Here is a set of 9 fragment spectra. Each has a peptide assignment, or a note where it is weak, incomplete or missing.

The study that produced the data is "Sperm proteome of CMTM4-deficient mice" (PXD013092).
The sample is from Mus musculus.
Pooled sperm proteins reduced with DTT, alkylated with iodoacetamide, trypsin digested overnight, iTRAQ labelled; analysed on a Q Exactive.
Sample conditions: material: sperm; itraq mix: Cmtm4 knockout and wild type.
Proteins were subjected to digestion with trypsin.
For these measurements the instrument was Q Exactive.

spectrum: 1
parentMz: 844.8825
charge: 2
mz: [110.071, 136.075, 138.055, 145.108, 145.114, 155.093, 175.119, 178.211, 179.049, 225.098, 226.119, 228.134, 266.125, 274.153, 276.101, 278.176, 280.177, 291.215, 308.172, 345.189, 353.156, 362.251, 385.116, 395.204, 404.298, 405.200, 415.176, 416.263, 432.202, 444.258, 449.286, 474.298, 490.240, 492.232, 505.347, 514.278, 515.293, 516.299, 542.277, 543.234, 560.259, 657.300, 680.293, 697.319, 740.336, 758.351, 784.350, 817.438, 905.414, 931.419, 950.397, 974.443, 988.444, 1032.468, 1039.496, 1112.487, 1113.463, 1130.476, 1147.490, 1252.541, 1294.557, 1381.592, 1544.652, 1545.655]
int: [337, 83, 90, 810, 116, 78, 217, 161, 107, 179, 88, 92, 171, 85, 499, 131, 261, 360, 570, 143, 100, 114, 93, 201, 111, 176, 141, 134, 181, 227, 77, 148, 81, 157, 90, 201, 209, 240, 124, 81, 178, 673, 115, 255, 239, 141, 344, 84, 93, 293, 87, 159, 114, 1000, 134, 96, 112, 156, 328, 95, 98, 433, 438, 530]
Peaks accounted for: 179.049 y1, 276.101 y2, 432.202 y3, 560.259 y4, 697.319 y5, 784.350 y6, 931.419 y7, 1032.468 y8, 1147.490 y9, 1294.557 y10, 1381.592 y11, 308.172 b1, 395.204 b2, 542.277 b3, 657.300 b4, 758.351 b5, 905.414 b6, 415.176 y3-17, 543.234 y4-17, 680.293 y5-17, 1130.476 y9-17, 740.336 b5-18, 974.443 b7-18, 280.177 a1, 514.278 a3, 225.098 int. SH, 266.125 int. HQ, 353.156 int. SHQ, 110.071 imm(H), 136.075 imm(Y), 145.108 intact tag
Candidate: [iTRAQ4plex]-YSFDTFSHQRPC[Carbamidomethyl] (0.99)
Modified residues: an iTRAQ 4-plex tag on the N-terminus and carbamidomethylation on C12
Formula: C72[13C]3H105N20[15N]O22S
Mass error: -1.8 ppm
Bonds covered: 11 of 11
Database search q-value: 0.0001
Order not shown by the fragments: none

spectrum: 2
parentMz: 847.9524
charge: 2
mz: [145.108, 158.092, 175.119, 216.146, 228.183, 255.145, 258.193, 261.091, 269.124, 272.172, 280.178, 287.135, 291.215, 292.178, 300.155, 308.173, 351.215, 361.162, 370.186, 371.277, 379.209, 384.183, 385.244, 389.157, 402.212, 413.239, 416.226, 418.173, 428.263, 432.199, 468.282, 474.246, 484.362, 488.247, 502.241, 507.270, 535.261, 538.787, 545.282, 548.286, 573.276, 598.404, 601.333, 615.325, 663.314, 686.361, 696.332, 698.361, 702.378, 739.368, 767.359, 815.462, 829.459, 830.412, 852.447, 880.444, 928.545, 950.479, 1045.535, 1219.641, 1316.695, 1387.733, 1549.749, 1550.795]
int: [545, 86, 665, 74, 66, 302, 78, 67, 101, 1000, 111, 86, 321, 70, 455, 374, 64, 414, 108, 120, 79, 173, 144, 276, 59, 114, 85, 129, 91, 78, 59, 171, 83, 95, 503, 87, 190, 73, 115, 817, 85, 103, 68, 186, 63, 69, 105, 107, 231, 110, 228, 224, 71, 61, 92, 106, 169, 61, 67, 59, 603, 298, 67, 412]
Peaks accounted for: 175.119 y1, 272.172 y2, 488.247 y4, 601.333 y5, 702.378 y6, 815.462 y7, 928.545 y8, 1219.641 y11, 1316.695 y12, 1387.733 y13, 308.173 b1, 379.209 b2, 573.276 b4, 767.359 b6, 880.444 b7, 158.092 y1-17, 255.145 y2-17, 538.787 b9-18^2+, 280.178 a1, 351.215 a2, 545.282 a4, 739.368 a6, 852.447 a7, 389.157 int. PD[Dehydrated]GH, 502.241 int. PD[Dehydrated]GHL, 615.325 int. PD[Dehydrated]GHLI, 145.108 intact tag
Candidate: [iTRAQ4plex]-YAPD[Dehydrated]GHLITLSEPR (0.90)
Modified residues: an iTRAQ 4-plex tag on the N-terminus and dehydration on D4
Formula: C74[13C]3H119N20[15N]O22
Mass error: -0.4 ppm
Bonds covered: 11 of 13
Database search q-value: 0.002
Order not shown by the fragments: G5-H6, S11-E12

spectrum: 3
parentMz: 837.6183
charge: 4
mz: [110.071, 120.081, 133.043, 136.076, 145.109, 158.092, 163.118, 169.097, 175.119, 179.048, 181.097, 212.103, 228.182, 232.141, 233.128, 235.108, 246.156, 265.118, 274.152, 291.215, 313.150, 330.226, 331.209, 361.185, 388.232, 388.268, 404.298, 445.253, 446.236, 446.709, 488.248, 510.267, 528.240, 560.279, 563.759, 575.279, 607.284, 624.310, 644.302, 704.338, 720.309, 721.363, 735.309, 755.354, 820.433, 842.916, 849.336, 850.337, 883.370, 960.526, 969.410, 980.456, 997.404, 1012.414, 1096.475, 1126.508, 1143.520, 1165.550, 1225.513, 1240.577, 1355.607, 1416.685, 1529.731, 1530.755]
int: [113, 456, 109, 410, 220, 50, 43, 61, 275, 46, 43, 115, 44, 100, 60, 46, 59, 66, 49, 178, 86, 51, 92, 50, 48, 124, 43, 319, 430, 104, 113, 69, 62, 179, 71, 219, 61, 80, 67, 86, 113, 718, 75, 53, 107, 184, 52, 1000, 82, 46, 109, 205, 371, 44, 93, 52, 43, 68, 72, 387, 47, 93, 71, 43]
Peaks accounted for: 175.119 y1, 246.156 y2, 510.267 y4, 624.310 y5, 721.363 y6, 361.185 y6^2+, 820.433 y7, 980.456 y8, 1143.520 y9, 1240.577 y10, 1355.607 y11, 842.916 y13^2+, 232.141 b1, 331.209 b2, 446.236 b3, 575.279 b4, 735.309 b5, 850.337 b6, 997.404 b7, 1096.475 b8, 1225.513 b9, 158.092 y1-17, 607.284 y5-17, 704.338 y6-17, 969.410 a7, 212.103 int. PN, 235.108 int. YA, 265.118 int. TY, 313.150 int. PNT, 330.226 int. GK[iTRAQ4plex], 388.232 int. K[iTRAQ4plex]D, 445.253 int. N[Deamidated]GK[iTRAQ4plex], 560.279 int. N[Deamidated]GK[iTRAQ4plex]D, 120.081 imm(F), 133.043 imm(C(cam)), 136.076 imm(Y), 145.109 intact tag
Candidate: [iTRAQ4plex]-SVDEC[Carbamidomethyl]DFVEYC[Carbamidomethyl]N[Deamidated]GK[iTRAQ4plex]DPYC[Carbamidomethyl]VPNTYAR (0.85)
Modified residues: an iTRAQ 4-plex tag on the N-terminus, carbamidomethylation on C5, carbamidomethylation on C11, deamidation on N12, an iTRAQ 4-plex tag on K14 and carbamidomethylation on C18
Formula: C138[13C]6H211N35[15N]2O49S3
Mass error: -0.6 ppm
Bonds covered: 20 of 24
Order not shown by the fragments: Y10-N12, G13-K14, T22-Y23

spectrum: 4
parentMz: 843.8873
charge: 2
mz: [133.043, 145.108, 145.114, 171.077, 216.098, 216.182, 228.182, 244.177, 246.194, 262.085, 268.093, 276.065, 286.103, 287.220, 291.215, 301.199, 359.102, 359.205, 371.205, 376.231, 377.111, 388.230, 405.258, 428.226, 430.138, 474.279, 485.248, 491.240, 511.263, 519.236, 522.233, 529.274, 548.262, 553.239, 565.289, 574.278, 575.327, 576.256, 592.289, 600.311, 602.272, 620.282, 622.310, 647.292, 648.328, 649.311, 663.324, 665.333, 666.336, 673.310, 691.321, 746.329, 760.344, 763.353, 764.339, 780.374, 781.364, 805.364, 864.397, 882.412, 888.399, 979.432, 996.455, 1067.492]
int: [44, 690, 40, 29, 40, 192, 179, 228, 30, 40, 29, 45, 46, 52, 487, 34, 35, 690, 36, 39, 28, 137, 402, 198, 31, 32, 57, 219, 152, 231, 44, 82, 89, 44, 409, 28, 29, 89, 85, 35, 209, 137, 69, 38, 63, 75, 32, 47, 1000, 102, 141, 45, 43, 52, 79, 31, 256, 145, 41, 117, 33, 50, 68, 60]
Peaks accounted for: 291.215 y1, 405.258 y2, 565.289 y3, 666.336 y4, 781.364 y5, 882.412 y6, 996.455 y7, 1067.492 y8, 244.177 b1, 359.205 b2, 519.236 b3, 620.282 b4, 691.321 b5, 805.364 b6, 388.230 y2-17, 548.262 y3-17, 648.328 y4-18, 649.311 y4-17, 763.353 y5-18, 764.339 y5-17, 864.397 y6-18, 979.432 y7-17, 576.256 y9-17^2+, 602.272 b4-18, 673.310 b5-18, 888.399 b7-18, 216.182 a1, 491.240 a3, 592.289 a4, 663.324 a5, 216.098 int. NT, 262.085 int. C[Carbamidomethyl]T, 276.065 int. DC[Carbamidomethyl], 359.102 int. DC[Carbamidomethyl]T-18, 377.111 int. DC[Carbamidomethyl]T, 133.043 imm(C(cam)), 145.108 intact tag
Candidate: [iTRAQ4plex]-VDC[Carbamidomethyl]TANTN[Deamidated]TC[Carbamidomethyl]NK[iTRAQ4plex] (0.99)
Modified residues: an iTRAQ 4-plex tag on the N-terminus, carbamidomethylation on C3, deamidation on N8, carbamidomethylation on C10 and an iTRAQ 4-plex tag on K12
Formula: C60[13C]6H111N19[15N]2O26S2
Mass error: +0.5 ppm
Bonds covered: 11 of 11
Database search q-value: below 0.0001
Order not shown by the fragments: none

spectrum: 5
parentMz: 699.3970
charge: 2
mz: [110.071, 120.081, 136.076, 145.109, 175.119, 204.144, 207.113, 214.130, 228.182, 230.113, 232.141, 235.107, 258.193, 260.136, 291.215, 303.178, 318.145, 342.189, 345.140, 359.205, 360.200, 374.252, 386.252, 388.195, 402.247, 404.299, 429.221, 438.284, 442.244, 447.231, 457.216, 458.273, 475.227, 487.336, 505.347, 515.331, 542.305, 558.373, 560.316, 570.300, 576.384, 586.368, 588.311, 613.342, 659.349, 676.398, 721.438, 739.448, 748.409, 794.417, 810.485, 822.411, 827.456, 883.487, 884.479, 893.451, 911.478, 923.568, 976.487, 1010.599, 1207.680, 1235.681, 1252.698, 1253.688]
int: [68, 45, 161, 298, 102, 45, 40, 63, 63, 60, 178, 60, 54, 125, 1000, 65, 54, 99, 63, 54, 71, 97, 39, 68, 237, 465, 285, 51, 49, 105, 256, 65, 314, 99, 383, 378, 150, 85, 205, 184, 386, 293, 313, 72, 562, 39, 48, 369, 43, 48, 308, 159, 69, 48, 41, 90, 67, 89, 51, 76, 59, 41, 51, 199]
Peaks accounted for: none
Candidate: not identified

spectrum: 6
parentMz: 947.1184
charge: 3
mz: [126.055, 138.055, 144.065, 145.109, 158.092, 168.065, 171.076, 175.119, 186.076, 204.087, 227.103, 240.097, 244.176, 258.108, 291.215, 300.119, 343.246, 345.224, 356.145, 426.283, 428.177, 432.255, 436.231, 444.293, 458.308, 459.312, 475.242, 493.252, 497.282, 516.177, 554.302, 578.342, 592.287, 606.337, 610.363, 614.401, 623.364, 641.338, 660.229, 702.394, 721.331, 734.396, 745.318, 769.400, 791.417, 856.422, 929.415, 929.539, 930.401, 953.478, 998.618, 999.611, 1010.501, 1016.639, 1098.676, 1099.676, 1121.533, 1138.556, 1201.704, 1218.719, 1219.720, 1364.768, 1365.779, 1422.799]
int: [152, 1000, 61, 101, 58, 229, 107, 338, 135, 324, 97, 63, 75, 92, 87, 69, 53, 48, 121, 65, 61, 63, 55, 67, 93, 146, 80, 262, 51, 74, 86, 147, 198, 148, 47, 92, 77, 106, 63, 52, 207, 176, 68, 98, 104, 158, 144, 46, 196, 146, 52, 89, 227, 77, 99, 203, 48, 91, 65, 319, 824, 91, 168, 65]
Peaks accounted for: 175.119 y1, 497.282 y5, 554.302 y6, 641.338 y7, 769.400 y9, 856.422 y10, 953.478 y11, 1010.501 y12, 1138.556 y13, 436.231 b3, 493.252 b4, 606.337 b5, 734.396 b6, 791.417 b7, 158.092 y1-17, 1121.533 y13-17, 475.242 b4-18, 578.342 a5, 240.097 int. P[Oxidation]GS-18, 258.108 int. P[Oxidation]GS, 300.119 int. P[Oxidation]GE, 428.177 int. P[Oxidation]GEQ, 145.109 intact tag
Candidate: [iTRAQ4plex]-GFSGLQGPP[Oxidation]GSP[Oxidation]GSP[Oxidation]GEQGPSGASGPAGPR (0.30)

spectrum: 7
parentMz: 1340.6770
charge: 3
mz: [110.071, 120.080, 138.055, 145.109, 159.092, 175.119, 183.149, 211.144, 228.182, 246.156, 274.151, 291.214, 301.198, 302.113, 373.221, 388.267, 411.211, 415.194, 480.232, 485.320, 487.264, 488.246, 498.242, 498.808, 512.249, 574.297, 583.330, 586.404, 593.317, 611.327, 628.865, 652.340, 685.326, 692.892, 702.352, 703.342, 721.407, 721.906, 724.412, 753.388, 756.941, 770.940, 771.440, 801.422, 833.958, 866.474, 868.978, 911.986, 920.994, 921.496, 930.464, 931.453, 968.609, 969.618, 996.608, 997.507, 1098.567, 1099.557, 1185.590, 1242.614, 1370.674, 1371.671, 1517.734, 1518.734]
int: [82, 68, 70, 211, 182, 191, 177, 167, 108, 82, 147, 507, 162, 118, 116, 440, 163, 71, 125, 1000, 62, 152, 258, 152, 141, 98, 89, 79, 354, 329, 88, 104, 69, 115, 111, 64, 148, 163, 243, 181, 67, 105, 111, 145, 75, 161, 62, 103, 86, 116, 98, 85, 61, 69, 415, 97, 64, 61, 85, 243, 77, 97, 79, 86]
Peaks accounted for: 175.119 y1, 652.340 y5, 753.388 y6, 866.474 y7, 997.507 y8, 1098.567 y9, 1185.590 y10, 1242.614 y11, 1370.674 y12, 1517.734 y13, 274.151 b1, 411.211 b2, 498.242 b3, 611.327 b4, 724.412 b5, 996.608 b6, 498.808 b6^2+, 628.865 b8^2+, 692.892 b9^2+, 721.407 b10^2+, 770.940 b11^2+, 480.232 b3-18, 593.317 b4-18, 833.958 b13-18^2+, 920.994 b15-18^2+, 246.156 a1, 583.330 a4, 968.609 a6, 183.149 int. PL-28, 211.144 int. PL, 302.113 int. WD, 512.249 int. PLWD, 586.404 int. SLIK[iTRAQ4plex], 110.071 imm(H), 120.080 imm(F), 159.092 imm(W), 145.109 intact tag, 721.906 b10^2+ 13C, 771.440 b11^2+ 13C, 921.496 b15-18^2+ 13C, 969.618 a6 13C, 1371.671 y12 13C, 1518.734 y13 13C
Candidate: [iTRAQ4plex]-EHSLIK[iTRAQ4plex]PYQGVGSSSMPLWDFQGSTMLTSQYVR as its M+2 isotope (0.99)
Modified residues: an iTRAQ 4-plex tag on the N-terminus and an iTRAQ 4-plex tag on K6
Formula: C174[13C]6H277N45[15N]2O53S2
Bonds covered: 20 of 32
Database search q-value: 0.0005
Order not shown by the fragments: P7-Y8, G12-D20, S29-V32

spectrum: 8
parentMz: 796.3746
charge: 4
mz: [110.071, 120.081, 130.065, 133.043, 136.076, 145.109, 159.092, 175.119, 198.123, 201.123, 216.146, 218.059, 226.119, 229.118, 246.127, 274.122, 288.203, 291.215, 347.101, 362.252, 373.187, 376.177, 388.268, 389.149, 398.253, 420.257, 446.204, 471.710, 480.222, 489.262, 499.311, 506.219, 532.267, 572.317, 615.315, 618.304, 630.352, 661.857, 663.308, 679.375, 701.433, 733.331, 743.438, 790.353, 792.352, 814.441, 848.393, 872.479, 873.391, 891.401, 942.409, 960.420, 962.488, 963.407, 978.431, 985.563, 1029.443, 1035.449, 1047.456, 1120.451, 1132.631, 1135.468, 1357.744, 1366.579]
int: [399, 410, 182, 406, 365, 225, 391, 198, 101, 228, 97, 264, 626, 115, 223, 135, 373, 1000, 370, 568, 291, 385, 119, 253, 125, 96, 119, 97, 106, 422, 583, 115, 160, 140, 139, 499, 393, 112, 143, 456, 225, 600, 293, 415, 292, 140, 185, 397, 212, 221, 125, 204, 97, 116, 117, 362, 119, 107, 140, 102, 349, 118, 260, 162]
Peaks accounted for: 291.215 y1, 362.252 y2, 499.311 y3, 630.352 y4, 743.438 y5, 872.479 y6, 985.563 y7, 1132.631 y8, 1357.744 y10, 679.375 y10^2+, 216.146 b1, 376.177 b2, 489.262 b3, 618.304 b4, 733.331 b5, 790.353 b6, 891.401 b7, 978.431 b8, 1366.579 b11, 873.391 b7-18, 960.420 b8-18, 1120.451 b9-18, 198.123 int. PQ-28, 201.123 int. ID-28, 218.059 int. C[Carbamidomethyl]G, 226.119 int. PQ, 229.118 int. ID, 246.127 int. C[Carbamidomethyl]I-28, 274.122 int. C[Carbamidomethyl]I, 347.101 int. C[Carbamidomethyl]GE, 373.187 int. PQF, 389.149 int. C[Carbamidomethyl]ID, 615.315 int. PQFLE, 110.071 imm(H), 120.081 imm(F), 133.043 imm(C(cam)), 145.109 intact tag
Candidate: [iTRAQ4plex]-AC[Carbamidomethyl]IEN[Deamidated]GTSC[Carbamidomethyl]IDIC[Carbamidomethyl]GEPQFLELMHAK[iTRAQ4plex] (0.99)
Modified residues: an iTRAQ 4-plex tag on the N-terminus, carbamidomethylation on C2, deamidation on N5, carbamidomethylation on C9, carbamidomethylation on C13 and an iTRAQ 4-plex tag on K25
Formula: C129[13C]6H216N34[15N]2O44S4
Mass error: -3.2 ppm
Bonds covered: 18 of 24
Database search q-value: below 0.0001
Order not shown by the fragments: C9-D11, I12-E15, P16-Q17

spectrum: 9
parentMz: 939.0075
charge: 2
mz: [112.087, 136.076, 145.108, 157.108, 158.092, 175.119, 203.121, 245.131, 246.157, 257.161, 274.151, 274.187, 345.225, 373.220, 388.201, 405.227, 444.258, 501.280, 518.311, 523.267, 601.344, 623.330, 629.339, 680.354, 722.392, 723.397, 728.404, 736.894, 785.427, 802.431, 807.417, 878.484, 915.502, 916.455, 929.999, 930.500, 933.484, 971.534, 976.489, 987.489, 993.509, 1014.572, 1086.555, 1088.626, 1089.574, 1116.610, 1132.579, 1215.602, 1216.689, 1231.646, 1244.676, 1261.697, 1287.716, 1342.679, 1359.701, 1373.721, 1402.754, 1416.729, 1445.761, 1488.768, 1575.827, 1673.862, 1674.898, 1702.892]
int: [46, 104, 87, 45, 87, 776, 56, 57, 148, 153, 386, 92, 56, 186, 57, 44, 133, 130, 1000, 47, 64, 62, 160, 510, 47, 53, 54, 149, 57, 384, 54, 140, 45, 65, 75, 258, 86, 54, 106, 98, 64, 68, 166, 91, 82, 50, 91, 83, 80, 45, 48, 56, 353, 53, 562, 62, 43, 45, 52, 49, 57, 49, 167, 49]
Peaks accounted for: none
Candidate: no reliable match